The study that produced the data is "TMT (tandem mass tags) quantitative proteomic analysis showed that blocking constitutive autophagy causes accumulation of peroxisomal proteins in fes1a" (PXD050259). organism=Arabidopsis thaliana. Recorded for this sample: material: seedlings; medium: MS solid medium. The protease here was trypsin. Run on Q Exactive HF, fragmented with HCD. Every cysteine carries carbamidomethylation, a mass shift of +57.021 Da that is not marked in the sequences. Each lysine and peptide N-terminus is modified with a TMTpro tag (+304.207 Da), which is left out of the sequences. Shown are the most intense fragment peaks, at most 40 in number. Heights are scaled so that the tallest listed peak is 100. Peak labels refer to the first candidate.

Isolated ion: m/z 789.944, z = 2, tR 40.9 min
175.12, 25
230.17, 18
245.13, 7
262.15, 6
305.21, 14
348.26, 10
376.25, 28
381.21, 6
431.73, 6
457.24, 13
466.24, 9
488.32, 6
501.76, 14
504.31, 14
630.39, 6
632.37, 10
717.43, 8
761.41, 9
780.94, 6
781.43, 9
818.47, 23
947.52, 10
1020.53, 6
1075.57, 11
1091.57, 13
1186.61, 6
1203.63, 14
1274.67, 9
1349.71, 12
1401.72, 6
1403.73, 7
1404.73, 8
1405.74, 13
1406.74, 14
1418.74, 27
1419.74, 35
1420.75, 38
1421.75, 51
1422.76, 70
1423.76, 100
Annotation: 175.12 is y1; 262.15 is y2; 488.32 is y4; 630.39 is y6; 717.43 is y7; 818.47 is y8; 947.52 is y9; 1075.57 is y10; 1203.63 is y11; 376.25 is b1; 504.31 is b2; 632.37 is b3; 761.41 is b4; 1020.53 is b7; 1091.57 is b8; 245.13 is y2-NH3; 1186.61 is y11-NH3; 348.26 is a1; 780.94 is precursor-H2O^2; 781.43 is precursor-NH3^2; 305.21 is intact tag
Top candidate: AQQETSAALLSR
Confidence in the match: 99%
Other candidates: -
PTMs: only the fixed ones; Chemical formula: C60[13C]7H116N18[15N]2O23; Share of listed intensity explained: 35%; Bond coverage: 10 of 11; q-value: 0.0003